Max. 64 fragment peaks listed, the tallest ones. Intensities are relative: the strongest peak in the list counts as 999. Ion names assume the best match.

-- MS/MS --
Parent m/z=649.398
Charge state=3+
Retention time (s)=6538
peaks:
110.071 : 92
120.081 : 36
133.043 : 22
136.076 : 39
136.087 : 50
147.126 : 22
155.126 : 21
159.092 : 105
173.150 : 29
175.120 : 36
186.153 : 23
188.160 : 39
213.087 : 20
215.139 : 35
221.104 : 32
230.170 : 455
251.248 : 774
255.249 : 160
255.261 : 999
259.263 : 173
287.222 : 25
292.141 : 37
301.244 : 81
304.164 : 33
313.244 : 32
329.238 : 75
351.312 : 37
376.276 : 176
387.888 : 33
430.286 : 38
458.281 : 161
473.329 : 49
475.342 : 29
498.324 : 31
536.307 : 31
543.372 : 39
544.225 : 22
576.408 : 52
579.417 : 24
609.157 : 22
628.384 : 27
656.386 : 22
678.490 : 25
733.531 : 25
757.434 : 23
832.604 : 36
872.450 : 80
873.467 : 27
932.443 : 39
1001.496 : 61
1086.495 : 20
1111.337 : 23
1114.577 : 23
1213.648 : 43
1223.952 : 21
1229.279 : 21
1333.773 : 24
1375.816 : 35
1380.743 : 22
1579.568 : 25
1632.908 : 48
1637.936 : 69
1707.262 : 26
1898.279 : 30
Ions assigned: {"y1 +K[TMT6plex]": 376.28, "y2 +K[TMT6plex]": 733.53, "y3 +V": 832.60, "y8": 1375.82, "b1 +[TMT6plex]-V": 329.24, "b2 +E": 458.28, "b4 +IG": 628.38, "b5 +E": 757.43, "b6 +D": 872.45, "b7 +E": 1001.50, "b8 +L": 1114.58, "b9 +V": 1213.65, "a1": 301.24, "a2": 430.29, "a3": 543.37, "tag ion": 230.17}
Top candidate: [TMT6plex]-VEIGEDELVK[TMT6plex]K[TMT6plex], probability 0.99
PTMs: a TMT 6/10/11-plex tag on the N-terminus, a TMT 6/10/11-plex tag on K10 and a TMT 6/10/11-plex tag on K11
Chemical formula: C79[13C]12H155N16[15N]3O26
Calculated mass: 1945.1704 Da
Intensity explained: 28%
Backbone bonds with an ion: 10 of 10
Protein: UV excision repair protein RAD23 (MGAL_10B089442, A0A8B6GTQ2)
Position in protein: 15-25
Taxon: Mytilus galloprovincialis
Observed mass: 1945.172 Da
Stretches of unproven order: none

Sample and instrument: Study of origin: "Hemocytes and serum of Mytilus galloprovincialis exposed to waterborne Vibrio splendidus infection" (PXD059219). organism=Mytilus galloprovincialis. Sample details: run type: fraction series; material: hemocytes; tmt mix: 5 control and 5 Vibrio splendidus infected pools; fraction: high pH fraction 4. Proteins were digested with trypsin. These spectra were measured on LTQ Orbitrap Elite.